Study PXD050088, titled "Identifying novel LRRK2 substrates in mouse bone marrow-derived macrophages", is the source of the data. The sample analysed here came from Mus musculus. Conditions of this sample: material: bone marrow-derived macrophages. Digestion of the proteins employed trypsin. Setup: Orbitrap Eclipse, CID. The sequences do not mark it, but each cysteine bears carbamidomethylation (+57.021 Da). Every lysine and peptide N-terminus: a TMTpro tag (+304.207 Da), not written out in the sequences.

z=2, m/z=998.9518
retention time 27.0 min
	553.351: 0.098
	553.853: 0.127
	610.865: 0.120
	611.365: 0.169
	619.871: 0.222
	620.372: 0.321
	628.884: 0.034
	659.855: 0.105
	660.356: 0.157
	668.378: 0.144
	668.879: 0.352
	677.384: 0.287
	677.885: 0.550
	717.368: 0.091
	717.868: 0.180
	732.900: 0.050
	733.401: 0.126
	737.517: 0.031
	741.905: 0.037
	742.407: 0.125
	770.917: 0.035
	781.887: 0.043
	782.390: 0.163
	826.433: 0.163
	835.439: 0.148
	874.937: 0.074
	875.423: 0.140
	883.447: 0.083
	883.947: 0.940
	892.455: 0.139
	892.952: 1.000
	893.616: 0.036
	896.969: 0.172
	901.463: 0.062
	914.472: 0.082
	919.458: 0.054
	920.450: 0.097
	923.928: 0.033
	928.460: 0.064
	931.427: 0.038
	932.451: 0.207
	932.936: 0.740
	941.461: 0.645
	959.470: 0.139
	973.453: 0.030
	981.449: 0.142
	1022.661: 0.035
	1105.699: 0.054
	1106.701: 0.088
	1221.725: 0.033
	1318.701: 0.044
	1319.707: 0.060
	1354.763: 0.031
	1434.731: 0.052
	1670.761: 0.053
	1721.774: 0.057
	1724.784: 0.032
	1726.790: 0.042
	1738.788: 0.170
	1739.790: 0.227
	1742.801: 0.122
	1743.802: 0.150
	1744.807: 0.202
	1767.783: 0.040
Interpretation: KRET[+79.9663]DDEGEDD
Confidence in the match: probable, 90%
Mods: phosphorylation on T4; Backbone bonds with an ion: 6 of 10; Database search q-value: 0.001
Peak annotations: 737.517 (b1+); 893.616 (b2+); 1022.661 (b3+); 1318.701 (b5+); 659.855 (b5++); 717.368 (b6++); 781.887 (b7++); 1105.699 (b4-H3PO4+); 610.865 (b5-H3PO4++); 668.378 (b6-H3PO4++); 732.900 (b7-H3PO4++); 883.447 (b10-H3PO4++); 923.928 (b10-NH3++); 611.365 (b5-H3PO4++ 13C); 660.356 (b5++ 13C); 1319.707 (b5+ 13C)